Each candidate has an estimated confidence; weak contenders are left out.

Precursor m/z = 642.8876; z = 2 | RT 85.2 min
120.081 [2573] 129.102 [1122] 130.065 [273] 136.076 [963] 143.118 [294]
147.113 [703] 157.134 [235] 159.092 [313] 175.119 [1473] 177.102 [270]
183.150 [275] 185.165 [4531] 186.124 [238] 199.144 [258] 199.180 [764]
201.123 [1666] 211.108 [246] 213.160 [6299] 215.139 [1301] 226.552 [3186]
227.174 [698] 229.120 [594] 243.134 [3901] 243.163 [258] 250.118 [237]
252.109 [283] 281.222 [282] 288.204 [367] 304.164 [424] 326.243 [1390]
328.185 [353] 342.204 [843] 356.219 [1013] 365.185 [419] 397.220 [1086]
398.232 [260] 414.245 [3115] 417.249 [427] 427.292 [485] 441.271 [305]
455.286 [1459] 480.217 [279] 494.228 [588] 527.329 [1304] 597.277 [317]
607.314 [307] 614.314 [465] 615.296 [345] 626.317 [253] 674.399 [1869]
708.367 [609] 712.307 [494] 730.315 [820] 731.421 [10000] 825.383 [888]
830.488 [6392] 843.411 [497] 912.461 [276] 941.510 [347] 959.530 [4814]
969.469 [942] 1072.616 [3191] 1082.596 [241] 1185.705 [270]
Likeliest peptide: VLLEVGFIPAAR
Confidence: very strong
Runners-up: none found
Formula: C61H101N15O15
Theoretical neutral mass: 1283.7602 Da
Matched intensity: 77%
Cleavages seen: 9 of 11
Residues whose order the peaks leave open: P9-A11
Ions assigned: 120.081 immonium F, 175.119 y1+, 185.165 a2+, 199.180 internal LL-CO, 201.123 internal EV-CO, 211.108 internal EV-H2O, 213.160 b2+, 215.139 internal LE-CO, 227.174 internal LL, 229.120 internal EV, 243.134 internal LE, 304.164 internal VGF, 326.243 b3+, 342.204 internal LEV, 356.219 internal LLE, 397.220 y4-NH3+, 414.245 y4+, 417.249 internal VGFI, 427.292 a4+, 455.286 b4+, 527.329 y5+, 674.399 y6+, 731.421 y7+, 830.488 y8+, 959.530 y9+, 1072.616 y10+, 1185.705 y11+

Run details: Source species: Fervidobacterium pennivorans DSM 9078. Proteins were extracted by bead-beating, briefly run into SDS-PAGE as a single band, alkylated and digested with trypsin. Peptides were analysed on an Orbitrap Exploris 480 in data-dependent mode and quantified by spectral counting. Experimental condition: strain: DSM 9078; genome: CP003260. Protein cleavage by trypsin. The spectra were recorded on Orbitrap Exploris 480.